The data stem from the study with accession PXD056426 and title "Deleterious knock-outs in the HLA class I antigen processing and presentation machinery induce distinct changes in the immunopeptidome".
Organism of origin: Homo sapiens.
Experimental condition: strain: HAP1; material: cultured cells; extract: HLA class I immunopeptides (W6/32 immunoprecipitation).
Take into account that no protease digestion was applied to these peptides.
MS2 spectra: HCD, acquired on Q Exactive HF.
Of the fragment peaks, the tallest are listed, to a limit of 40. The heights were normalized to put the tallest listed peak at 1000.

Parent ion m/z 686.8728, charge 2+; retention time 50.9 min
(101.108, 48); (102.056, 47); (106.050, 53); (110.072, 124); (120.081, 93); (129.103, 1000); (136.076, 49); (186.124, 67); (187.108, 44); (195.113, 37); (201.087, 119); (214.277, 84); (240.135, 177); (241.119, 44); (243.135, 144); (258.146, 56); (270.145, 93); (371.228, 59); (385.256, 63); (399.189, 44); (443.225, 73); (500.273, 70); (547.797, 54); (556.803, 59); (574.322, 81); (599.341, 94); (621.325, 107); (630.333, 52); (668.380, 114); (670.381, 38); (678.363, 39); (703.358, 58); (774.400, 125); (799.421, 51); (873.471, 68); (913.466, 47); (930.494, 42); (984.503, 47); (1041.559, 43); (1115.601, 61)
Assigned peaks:
a1	101.108
imm(E)	102.056
internal GK	186.124
internal AE	201.087
b2-H2O	240.135
b2-NH3	241.119
y2-H2O	243.135
b2	258.146
b3	371.228
b4	500.273
b11-H2O^2	547.797
b11^2	556.803
y6	574.322
b5	599.341
b12^2	621.325
b6	670.381
precursor-NH3^2	678.363
y7	703.358
y8	774.400
b7	799.421
y9	873.471
b9	913.466
y10-H2O	984.503
b10	1041.559
y11	1115.601
Likeliest peptide: KELEVAEGGKAEL - near certain, 99%
Mods: none
Calculated monoisotopic mass: 1371.7246 Da
Taxon: Homo sapiens
Measured neutral mass: 1371.731 Da
Residues whose order the peaks leave open: K1-E2